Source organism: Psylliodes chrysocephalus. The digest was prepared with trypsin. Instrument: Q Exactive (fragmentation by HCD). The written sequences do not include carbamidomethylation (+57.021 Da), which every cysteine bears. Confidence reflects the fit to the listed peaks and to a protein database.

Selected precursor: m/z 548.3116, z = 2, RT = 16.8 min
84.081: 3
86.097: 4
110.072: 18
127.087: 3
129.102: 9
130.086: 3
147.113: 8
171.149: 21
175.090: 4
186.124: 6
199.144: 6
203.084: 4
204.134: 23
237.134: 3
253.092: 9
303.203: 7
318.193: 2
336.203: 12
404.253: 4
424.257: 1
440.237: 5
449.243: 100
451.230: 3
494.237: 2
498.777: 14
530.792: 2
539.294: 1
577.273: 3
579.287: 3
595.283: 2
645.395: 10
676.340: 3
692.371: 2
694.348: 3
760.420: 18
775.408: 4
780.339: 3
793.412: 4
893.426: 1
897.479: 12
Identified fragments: y1+ +K 147.113, y2+ +G 204.134, y3+ +V 303.203, y4+ +T 404.253, y7+ +GAL 645.395, y8+ +D 760.420, y9+ +H 897.479, y9++ 449.243, y10++ +V 498.777, b2+ +VV 199.144, b3+ +H 336.203, b4+ +D 451.230, b6+ +GA 579.287, b7+ +L 692.371, y1-H2O+ 129.102, y1-NH3+ 130.086, y2-H2O+ 186.124, y9-H2O++ 440.237, b3-H2O+ 318.193, b8-H2O+ 775.408, a2+ 171.149, internal VH 237.134, internal HD 253.092, imm K-NH3 84.081, imm L/I 86.097, imm H 110.072
Possible identities:
1) VVHDGALTVGK	99%
Elemental formula: C48H82N14O15 | Theoretical neutral mass: 1094.6084 Da | Explained intensity: 89% | Species: Psylliodes chrysocephalus